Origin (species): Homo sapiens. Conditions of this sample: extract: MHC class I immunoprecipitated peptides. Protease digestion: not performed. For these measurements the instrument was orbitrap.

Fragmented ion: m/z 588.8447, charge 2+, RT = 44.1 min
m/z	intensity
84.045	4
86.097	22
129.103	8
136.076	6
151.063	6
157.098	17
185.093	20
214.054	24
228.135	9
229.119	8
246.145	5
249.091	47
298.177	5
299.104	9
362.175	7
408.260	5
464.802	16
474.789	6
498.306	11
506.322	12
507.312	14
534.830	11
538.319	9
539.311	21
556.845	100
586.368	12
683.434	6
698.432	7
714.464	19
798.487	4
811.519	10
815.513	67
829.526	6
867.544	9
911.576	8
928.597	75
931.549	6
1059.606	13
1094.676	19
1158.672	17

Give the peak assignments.
- 84.045: imm Q-NH3
- 86.097: imm L/I
- 185.093: b2-CH4SO
- 228.135: y2-H2O
- 229.119: y2-NH3
- 246.145: y2
- 249.091: b2
- 298.177: b3-CH4SO
- 362.175: b3
- 408.260: y7++
- 464.802: y8++
- 506.322: y9-CH4SO++
- 538.319: y9++
- 556.845: precursor-CH4SO++
- 586.368: y5
- 714.464: y6
- 798.487: y7-NH3
- 815.513: y7
- 867.544: b8-CH4SO
- 911.576: y8-NH3
- 928.597: y8
- 931.549: b8
- 1059.606: b9

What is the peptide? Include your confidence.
{"TM[Oxidation]ITKRLAQV": 0.99}